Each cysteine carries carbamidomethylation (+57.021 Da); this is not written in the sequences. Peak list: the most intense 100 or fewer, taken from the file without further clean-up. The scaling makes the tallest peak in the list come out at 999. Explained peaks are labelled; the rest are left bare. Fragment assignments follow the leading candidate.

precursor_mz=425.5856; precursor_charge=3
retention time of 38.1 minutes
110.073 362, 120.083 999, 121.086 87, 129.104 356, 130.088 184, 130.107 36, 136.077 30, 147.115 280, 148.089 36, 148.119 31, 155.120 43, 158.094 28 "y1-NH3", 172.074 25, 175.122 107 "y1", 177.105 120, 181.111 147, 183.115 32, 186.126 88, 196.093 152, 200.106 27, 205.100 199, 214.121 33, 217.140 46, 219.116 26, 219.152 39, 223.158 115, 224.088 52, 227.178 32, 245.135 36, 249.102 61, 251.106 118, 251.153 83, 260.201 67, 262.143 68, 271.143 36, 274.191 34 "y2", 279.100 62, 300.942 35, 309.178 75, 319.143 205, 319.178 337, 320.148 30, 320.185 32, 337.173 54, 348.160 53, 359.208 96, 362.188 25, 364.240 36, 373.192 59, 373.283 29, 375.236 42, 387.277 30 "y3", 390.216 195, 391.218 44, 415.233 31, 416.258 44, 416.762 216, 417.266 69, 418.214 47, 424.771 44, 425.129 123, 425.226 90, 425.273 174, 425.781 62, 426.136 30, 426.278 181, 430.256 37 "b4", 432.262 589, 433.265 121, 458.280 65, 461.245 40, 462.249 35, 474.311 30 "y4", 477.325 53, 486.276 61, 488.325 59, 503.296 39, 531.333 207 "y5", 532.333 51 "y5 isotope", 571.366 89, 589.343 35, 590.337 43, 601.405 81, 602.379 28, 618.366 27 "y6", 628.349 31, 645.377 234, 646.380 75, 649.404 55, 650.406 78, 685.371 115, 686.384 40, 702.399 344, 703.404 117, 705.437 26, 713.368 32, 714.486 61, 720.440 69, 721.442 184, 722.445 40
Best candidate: KVMAINSGSLVR
Reliability: 0.90
Alternatives: none in contention
Theoretical neutral mass: 1273.7176 Da | Bond coverage: 7 of 11 | Residues the ladder does not order: K1-A4, I5-N6
Looks chimeric with: FGNVLGSR [z=2] - 205.100 -> b2, 319.143 -> b3, 319.178 -> y3, 418.214 -> b4, 432.262 -> y4, 645.377 -> y6, 702.399 -> y7

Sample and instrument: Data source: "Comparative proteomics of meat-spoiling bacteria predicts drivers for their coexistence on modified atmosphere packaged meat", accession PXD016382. Conditions of this sample: material: bacterial cells; medium: meat simulation medium; time: exponential growth phase. Digestion of the proteins employed trypsin. Data were collected with HCD fragmentation on Q Exactive HF-X.